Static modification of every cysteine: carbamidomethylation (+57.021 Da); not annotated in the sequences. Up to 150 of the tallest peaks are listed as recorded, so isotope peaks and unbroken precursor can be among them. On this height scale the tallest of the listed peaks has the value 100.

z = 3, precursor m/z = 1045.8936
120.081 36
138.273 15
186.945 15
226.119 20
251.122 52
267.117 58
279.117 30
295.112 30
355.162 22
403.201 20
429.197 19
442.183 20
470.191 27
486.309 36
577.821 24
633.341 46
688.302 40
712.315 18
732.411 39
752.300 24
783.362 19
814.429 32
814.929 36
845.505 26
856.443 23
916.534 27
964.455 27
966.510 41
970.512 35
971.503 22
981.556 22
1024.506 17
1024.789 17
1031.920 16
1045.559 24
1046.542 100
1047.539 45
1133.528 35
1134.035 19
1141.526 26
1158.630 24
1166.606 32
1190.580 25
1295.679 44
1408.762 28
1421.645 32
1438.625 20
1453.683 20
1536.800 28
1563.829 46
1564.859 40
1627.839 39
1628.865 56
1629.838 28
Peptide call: LLAVEACVNIAQLLPQEDLEALVM(ox)PTLR [probable, 90%]
Theoretical neutral mass: 3134.6719 Da
Error: -4.1 ppm
Explained intensity: 19%
From protein: Serine/threonine-protein phosphatase 2A 65 kDa regulatory subunit A alpha isoform (PPP2R1A, P30153)
Protein's organism: Homo sapiens
Measured neutral mass: 3134.659 Da
Peak assignments:
486.309 → y4
633.341 → y5
732.411 → y6
814.429 → y14^2
814.929 → y14^2+i
845.505 → y7
916.534 → y8
970.512 → b9
1627.839 → y14

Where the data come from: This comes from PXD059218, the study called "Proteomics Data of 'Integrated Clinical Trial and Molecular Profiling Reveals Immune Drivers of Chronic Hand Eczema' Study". The sample is from Homo sapiens. Peptides were generated by digestion with trypsin. Spectra were recorded on Orbitrap Exploris 480 using HCD fragmentation.